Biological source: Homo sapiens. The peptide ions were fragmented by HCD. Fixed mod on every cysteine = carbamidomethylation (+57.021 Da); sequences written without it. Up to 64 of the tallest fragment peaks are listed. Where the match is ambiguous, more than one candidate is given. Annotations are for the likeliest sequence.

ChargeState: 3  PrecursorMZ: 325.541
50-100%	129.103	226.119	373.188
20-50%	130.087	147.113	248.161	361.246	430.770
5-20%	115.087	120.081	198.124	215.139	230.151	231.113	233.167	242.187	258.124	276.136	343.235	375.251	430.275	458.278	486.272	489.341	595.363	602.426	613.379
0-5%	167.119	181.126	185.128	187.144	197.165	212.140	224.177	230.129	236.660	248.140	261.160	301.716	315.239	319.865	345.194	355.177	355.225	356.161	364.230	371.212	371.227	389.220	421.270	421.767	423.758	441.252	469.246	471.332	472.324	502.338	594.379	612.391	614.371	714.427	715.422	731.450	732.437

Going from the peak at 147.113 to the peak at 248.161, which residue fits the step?
With a residue mass of 101.048, threonine (T) matches the gap of 101.048.

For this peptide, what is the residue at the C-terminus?
Residue: lysine (K).

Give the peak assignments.
y1 +K = 147.113, y2 +T = 248.161, y3 +L = 361.246, y3 2+ = 181.126, y4 +K = 489.341, y5 +L = 602.426, y5 2+ = 301.716, y6 2+ +F = 375.251, b2 +PQ = 226.119, b3 +F = 373.188, b4 +L = 486.272, b5 +K = 614.371, b6 2+ +L = 364.230, y1-H2O = 129.103, y1-NH3 = 130.087, y2-H2O = 230.151, y3-H2O = 343.235, y4-H2O = 471.332, y4-NH3 2+ = 236.660, y7-H2O 2+ = 430.275, y7-NH3 2+ = 430.770, b3-H2O = 355.177, b3-NH3 = 356.161, b4-NH3 = 469.246, b6-H2O 2+ = 355.225, a2 = 198.124, a3 = 345.194, a4 = 458.278, parent-NH3 3+ = 319.865, int. LT-CO = 187.144, int. LT = 215.139, int. FL-CO = 233.167, int. LK = 242.187, int. QF-CO = 248.140, int. FL = 261.160, int. QF = 276.136, int. QFL = 389.220, int. FLKL = 502.338, immonium F = 120.081

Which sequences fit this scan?
- PQFLKLTK | 0.99

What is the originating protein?
Protein PBDC1 (PBDC1, Q9BVG4), residues 59 to 66.

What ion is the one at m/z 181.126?
m/z 181.126 is y3 2+: the last 3 residues (LTK), charge 2+.